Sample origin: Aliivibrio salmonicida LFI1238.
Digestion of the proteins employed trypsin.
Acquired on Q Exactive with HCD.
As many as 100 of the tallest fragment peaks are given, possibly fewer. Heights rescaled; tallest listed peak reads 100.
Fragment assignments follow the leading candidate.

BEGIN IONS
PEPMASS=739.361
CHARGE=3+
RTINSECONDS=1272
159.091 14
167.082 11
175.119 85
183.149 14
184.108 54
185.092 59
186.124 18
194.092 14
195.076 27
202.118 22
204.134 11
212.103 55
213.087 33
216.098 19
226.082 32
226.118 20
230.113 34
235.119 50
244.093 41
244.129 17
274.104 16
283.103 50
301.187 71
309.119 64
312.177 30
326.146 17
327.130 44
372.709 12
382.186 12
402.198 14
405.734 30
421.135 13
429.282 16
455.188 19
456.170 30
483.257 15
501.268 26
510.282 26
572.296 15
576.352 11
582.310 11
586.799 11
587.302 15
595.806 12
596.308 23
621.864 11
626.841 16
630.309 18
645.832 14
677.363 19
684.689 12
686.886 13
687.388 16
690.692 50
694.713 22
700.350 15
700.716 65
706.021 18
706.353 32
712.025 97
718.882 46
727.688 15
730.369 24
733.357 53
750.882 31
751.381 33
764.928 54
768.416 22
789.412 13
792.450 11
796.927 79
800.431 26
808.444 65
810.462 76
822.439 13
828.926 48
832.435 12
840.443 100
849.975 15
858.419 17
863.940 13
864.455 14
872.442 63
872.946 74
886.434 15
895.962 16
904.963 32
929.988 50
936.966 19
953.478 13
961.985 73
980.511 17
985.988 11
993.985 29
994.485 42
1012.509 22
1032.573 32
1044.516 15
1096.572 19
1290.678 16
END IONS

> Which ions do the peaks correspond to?
159.091 (imm W) | 175.119 (y1) | 202.118 (a2) | 212.103 (b2-H2O) | 213.087 (b2-NH3) | 226.118 (int(SGV-H2O)) | 230.113 (b2) | 244.129 (int(SGV)) | 274.104 (int(ESG)) | 312.177 (y2) | 326.146 (b3-H2O) | 327.130 (b3-NH3) | 455.188 (b4-H2O) | 456.170 (b4-NH3) | 572.296 (y4) | 626.841 (y9^2) | 677.363 (y10^2) | 700.350 (y5) | 718.882 (y11-CH4SO^2) | 733.357 (prec-H2O^3) | 750.882 (y11^2) | 751.381 (y11^2 isotope) | 796.927 (y13-CH4SO^2) | 822.439 (y6-CH4SO) | 828.926 (y13^2) | 840.443 (y14-CH4SO^2) | 872.442 (y14^2) | 872.946 (y14^2 isotope) | 886.434 (y6) | 904.963 (y15-CH4SO^2) | 936.966 (y15^2) | 961.985 (y16-CH4SO^2) | 993.985 (y16^2) | 994.485 (y16^2 isotope) | 1012.509 (y17-CH4SO^2) | 1032.573 (y8-CH4SO) | 1044.516 (y17^2) | 1096.572 (y8)

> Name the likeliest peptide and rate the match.
QTNESGVM(ox)TRPIWQLM(ox)HR, probability 0.99

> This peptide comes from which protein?
DegT/DnrJ/EryC1/StrS aminotransferase (VSAL_I0171, B6EPC8), residues 332 to 349.

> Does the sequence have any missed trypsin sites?
Count: 0.

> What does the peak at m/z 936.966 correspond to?
The peak at m/z 936.966 is y15^2: the last 15 residues (ESGVMTRPIWQLMHR), charge 2+.

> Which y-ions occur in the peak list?
y1, y2, y4, y5, y6, y8, y9, y10, y11, y13, y14, y15, y16 and y17.